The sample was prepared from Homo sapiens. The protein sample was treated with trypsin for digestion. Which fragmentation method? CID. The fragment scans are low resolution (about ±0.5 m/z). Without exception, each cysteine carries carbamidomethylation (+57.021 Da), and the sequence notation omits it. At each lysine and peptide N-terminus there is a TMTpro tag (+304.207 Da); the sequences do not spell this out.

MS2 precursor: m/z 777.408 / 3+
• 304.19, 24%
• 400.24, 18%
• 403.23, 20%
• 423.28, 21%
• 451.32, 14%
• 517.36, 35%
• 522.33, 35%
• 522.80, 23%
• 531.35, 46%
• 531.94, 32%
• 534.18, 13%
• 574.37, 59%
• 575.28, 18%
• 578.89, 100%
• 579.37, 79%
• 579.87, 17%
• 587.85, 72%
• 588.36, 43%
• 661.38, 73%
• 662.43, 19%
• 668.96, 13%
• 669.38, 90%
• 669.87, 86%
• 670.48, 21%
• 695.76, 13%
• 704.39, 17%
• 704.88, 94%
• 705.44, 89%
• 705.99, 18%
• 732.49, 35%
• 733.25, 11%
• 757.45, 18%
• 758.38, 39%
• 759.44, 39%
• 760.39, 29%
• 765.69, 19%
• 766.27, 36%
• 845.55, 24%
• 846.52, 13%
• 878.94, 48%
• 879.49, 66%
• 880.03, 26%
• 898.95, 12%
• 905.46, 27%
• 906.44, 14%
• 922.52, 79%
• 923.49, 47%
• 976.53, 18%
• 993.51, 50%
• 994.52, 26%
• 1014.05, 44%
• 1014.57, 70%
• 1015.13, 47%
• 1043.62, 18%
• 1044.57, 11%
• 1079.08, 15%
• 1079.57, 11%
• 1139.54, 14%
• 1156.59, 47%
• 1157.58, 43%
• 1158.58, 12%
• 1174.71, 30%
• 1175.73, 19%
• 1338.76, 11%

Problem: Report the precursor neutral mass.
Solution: 2329.202 Da = 3 × (m/z − 1.00728).

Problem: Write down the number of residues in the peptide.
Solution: 17 residues in total.

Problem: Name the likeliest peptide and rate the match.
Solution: QWLIDTLYAFNSGNVER
How sure: very high, 99%

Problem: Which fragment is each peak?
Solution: y10++ (578.89), b9++ (704.88), b8++ (669.38), y8+ (922.52), y6+ (661.38), y5+ (574.37), y9+ (993.51), b12++ (878.94), y10+ (1156.59), y8+ iso1 (923.49), b15++ (1014.05), y10+ iso1 (1157.58), y4+ (517.36), b3+ (732.49), b7+ (1174.71), y8-NH3+ (905.46), y9+ iso1 (994.52), y2+ (304.19), b4+ (845.55), b4++ (423.28), y3+ (403.23), b7+ iso1 (1175.73), y6+ iso1 (662.43), y9-NH3+ (976.53), y7-H2O+ (757.45), b6-H2O+ (1043.62), y5+ iso1 (575.28), a3+ (704.39), y8-NH3+ iso1 (906.44), y10-NH3+ (1139.54), b4+ iso1 (846.52)